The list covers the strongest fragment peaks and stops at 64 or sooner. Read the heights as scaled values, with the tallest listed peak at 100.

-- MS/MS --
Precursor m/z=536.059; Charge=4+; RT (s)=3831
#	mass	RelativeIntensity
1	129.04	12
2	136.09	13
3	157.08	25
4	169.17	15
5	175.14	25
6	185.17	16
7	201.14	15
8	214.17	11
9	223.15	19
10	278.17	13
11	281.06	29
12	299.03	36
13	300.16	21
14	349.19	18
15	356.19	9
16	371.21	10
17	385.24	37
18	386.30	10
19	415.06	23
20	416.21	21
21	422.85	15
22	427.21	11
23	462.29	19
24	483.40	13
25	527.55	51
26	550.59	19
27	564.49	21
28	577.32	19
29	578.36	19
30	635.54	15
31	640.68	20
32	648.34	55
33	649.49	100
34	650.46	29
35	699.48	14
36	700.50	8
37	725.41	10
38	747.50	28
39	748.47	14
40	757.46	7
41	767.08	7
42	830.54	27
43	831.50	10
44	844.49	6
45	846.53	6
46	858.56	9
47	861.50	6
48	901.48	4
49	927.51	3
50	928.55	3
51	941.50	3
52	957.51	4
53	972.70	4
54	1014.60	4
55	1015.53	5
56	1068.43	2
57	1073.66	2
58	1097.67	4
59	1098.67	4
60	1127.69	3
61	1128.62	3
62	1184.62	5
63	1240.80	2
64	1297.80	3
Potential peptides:
  EASFKRPVVILGPVADIAMK (prob. 0.99)
Mods: none
Elemental formula: C98H165N25O26S
Intensity explained: 36%
Bond coverage: 9 of 19
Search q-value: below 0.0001
Protein's organism: Mus musculus
Neutral mass: 2140.207 Da
Interpreted peaks:
129.04  y1-H2O+
175.14  y3++
201.14  b2+
278.17  y2+
349.19  y3+
422.85  y8++
462.29  y4+
564.49  y11++ or b10++
577.32  y5+
648.34  y6+
649.49  b12++
747.50  y7+ or b14++
844.49  y8+
901.48  y9+
927.51  y17++
1240.80  b11+
1297.80  b12+

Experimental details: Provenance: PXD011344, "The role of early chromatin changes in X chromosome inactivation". The analysed material came from Mus musculus. Recorded for this sample: strain: TX1072 female embryonic stem cell line or derived clone; material: embryonic stem cell nuclear extract; extract: anti-FLAG immunoprecipitation, on-bead digest. Proteins were proteolysed with trypsin. MS instrument: Orbitrap Fusion | fragmentation: HCD. Expect fragment mass errors of up to 0.5 m/z.